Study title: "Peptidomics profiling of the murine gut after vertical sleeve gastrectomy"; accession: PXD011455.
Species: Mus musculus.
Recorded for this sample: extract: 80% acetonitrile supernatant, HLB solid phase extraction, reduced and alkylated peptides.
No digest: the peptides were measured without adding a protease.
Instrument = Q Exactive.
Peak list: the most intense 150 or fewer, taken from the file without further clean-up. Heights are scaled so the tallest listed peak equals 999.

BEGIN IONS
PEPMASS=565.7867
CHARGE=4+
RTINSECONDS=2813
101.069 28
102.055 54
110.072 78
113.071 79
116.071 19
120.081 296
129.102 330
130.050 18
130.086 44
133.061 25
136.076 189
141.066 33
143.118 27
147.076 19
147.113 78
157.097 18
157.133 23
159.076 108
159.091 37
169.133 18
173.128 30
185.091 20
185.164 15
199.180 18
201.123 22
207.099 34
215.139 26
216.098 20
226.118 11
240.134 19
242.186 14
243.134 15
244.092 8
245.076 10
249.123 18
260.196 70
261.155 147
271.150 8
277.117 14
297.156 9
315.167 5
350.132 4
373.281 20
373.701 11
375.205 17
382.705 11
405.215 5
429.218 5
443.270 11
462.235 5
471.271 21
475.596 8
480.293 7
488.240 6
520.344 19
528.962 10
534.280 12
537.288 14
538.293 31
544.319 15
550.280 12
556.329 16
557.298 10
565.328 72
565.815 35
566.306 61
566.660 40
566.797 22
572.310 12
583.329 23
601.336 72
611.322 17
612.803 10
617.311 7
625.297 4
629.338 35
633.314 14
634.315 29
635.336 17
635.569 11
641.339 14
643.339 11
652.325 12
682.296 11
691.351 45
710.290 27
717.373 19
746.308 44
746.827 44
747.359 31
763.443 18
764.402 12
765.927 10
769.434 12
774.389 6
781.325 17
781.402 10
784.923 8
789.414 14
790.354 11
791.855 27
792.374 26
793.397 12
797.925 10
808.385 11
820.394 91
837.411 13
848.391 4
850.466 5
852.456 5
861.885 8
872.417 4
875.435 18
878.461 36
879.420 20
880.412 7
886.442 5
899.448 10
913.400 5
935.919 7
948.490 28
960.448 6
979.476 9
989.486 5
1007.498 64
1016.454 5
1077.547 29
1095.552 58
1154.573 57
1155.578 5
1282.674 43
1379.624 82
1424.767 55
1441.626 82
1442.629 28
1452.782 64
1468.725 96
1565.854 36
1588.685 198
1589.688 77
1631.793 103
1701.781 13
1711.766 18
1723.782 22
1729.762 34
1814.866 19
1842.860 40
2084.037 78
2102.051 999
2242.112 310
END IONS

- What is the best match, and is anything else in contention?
  GTGGRSIYGEKFEDENFILK, near certain

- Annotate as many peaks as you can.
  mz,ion
102.055,imm E
120.081,imm F
129.102,y1-18
130.086,y1-17
136.076,imm Y
141.066,b2-18
147.113,y1
159.076,b2
173.128,internal SI-28
201.123,internal SI
216.098,b3
242.186,y2-18
244.092,internal EN
245.076,internal ED
249.123,internal FE-28
260.196,y2
271.150,internal GGR
277.117,internal FE
297.156,internal GEK-18
315.167,internal GEK
350.132,internal YGE
373.281,y3
375.205,internal NFI
405.215,internal EKF
429.218,b5
462.235,internal GEKF
520.344,y4
611.322,b7-18
629.338,b7
763.443,y6
774.389,b8-18
861.885,b16-18^2
878.461,y7
935.919,b17-17^2
960.448,b10-18
989.486,y8-18
1007.498,y8
1154.573,y9
1155.578,y9 13C
1282.674,y10
1468.725,y12
1631.793,y13
1814.866,y15-17
2084.037,y18-18
2102.051,y18

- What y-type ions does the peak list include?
  y1, y2, y3, y4, y6, y7, y8, y9, y10, y12, y13 and y18.

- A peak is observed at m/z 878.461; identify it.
  m/z: 878.461 | Ion: y7 | Description: the last 7 residues (DENFILK), charge 1+

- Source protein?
  Peptidyl-prolyl cis-trans isomerase A (Ppia, P17742), residues 72 to 91.

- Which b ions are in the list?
  b2, b3, b5 and b7.